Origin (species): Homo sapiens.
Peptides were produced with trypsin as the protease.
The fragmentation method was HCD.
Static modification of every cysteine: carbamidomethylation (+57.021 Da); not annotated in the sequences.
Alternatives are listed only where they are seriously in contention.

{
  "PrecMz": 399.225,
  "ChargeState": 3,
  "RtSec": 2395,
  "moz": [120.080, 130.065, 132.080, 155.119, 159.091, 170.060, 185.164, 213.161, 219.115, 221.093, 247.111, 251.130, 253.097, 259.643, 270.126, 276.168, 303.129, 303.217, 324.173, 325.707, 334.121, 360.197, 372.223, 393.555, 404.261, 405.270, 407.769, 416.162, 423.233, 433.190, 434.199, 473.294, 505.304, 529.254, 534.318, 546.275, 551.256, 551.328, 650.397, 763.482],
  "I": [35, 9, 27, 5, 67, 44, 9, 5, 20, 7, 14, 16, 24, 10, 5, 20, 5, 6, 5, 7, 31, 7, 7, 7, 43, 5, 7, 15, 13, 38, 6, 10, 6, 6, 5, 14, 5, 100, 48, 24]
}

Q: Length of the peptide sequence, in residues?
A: Residue count: 9.

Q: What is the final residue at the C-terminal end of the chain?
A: Lysine (K).

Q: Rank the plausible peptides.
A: WM[+15.9949]VIVFTRK 99%

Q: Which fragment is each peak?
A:
ion	m/z
immonium F	120.080
immonium W	159.091
int(VI-CO)	185.164
int(VI)	213.161
int(M[+15.9949]V-CO)	219.115
int(M[+15.9949]V)	247.111
y4²⁺	276.168
y2	303.217
y5²⁺	325.707
b2	334.121
int(M[+15.9949]VI)	360.197
precursor-NH3³⁺	393.555
y3	404.261
b3	433.190
b4	546.275
y4	551.328
y5	650.397
y6	763.482

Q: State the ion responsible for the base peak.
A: The signal at m/z 551.328 corresponds to y4, namely the last 4 residues (FTRK), charge 1+.

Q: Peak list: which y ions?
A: y2, y3, y4, y5 and y6.

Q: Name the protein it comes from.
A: GTPase IMAP family member 1 (GIMAP1, Q8WWP7), residues 146 to 154.

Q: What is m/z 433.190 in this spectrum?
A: The m/z 433.190 peak is b3, meaning the first 3 residues (WMV), charge 1+.